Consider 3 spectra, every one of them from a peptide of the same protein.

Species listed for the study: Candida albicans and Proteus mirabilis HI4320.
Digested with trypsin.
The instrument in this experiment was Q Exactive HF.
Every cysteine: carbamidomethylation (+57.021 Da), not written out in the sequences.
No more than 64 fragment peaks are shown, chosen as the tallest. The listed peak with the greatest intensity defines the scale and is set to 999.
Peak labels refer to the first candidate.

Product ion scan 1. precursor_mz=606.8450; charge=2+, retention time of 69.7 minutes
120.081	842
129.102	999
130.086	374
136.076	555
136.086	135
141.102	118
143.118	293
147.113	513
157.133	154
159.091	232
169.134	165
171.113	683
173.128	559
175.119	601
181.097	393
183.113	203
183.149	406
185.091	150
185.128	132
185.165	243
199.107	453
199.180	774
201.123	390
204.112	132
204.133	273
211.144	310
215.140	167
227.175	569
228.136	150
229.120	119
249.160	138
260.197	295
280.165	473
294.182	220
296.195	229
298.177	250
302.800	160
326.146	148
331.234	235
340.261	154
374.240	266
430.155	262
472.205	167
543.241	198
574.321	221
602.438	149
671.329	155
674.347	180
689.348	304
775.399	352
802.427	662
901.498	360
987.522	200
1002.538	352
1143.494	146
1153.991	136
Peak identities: y1 147.113, y2 260.197, y3 331.234, y5 574.321, y6 689.348, y7 802.427, y8 901.498, y9 1002.538, b2 211.144, y1-H2O 129.102, y1-NH3 130.086, y6-H2O 671.329, b3-H2O 294.182, a2 183.149, int PTV-H2O 280.165, int PTV 298.177, int DDQA 430.155, int IDDQ 472.205
Peptide: LPTVIDDQALK
Estimated confidence: near certain

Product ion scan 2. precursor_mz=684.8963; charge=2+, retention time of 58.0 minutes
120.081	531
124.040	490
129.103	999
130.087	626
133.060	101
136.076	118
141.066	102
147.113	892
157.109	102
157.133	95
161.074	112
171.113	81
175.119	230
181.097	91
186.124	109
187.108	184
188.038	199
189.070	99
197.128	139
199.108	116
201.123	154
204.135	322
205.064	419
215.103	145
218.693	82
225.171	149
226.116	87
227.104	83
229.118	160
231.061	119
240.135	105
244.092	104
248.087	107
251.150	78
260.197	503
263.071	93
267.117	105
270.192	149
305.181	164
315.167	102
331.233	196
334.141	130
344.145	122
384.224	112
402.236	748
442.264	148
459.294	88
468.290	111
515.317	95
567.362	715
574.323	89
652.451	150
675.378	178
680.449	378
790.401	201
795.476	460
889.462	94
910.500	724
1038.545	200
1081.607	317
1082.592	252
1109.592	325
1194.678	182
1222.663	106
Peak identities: y1 147.113, y2 260.197, y3 331.233, y4 459.294, y5 574.323, b2 270.192, b4 468.290, b5 567.362, b6 680.449, b7 795.476, b8 910.500, b9 1038.545, b10 1109.592, b11 1222.663, y1-H2O 129.103, y1-NH3 130.087, y4-NH3 442.264, y10-H2O 1081.607, y10-NH3 1082.592, y11-H2O 1194.678, a6 652.451, int PT-CO 171.113, int PT-H2O 181.097, int PT 199.108, int TV 201.123, int ID 229.118, int DD 231.061, int DQ 244.092, int IDD 344.145
Peptide: RLPTVIDDQALK
Estimated confidence: near certain

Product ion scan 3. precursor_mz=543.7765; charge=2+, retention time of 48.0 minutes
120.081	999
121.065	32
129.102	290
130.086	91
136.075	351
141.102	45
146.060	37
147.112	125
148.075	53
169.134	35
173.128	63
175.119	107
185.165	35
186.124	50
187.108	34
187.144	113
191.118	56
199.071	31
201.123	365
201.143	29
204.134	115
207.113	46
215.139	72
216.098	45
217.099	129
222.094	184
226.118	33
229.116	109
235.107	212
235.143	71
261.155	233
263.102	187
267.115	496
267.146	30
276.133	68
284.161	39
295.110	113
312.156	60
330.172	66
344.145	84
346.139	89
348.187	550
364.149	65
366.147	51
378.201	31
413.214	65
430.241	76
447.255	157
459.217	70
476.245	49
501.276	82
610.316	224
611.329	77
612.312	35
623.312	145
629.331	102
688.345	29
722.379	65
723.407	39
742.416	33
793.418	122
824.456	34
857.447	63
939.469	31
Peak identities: y1 147.112, y2 204.134, y3 261.155, y4 348.187, y5 447.255, y6 610.316, y7 723.407, y8 824.456, y9 939.469, b2 263.102, b3 364.149, y1-H2O 129.102, y1-NH3 130.086, y2-H2O 186.124, y2-NH3 187.108, b3-H2O 346.139, a2 235.107, int TI-CO 187.144, int TI 215.139, int TIY 378.201, Imm-F 120.081, Imm-Y 136.075
Peptide: FDTIYVSGGK
Estimated confidence: near certain
Probable co-eluting peptide: DIDIQAPSAR, charge 2, m/z 543.28; its peaks: y1 175.119, b2 229.116, b3 344.145, y4 430.241, y5 501.276, y6 629.331, y7 742.416, y8 857.447

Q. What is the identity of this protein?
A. Cys-tRNA(Pro)/Cys-tRNA(Cys) deacylase (PMI2176, B4F1P4, Proteus mirabilis).

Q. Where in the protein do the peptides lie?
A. RLPTVIDDQALK (111-122), LPTVIDDQALK (112-122), FDTIYVSGGK (123-132).

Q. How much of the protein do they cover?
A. 14% of the protein: 22 of 159 residues.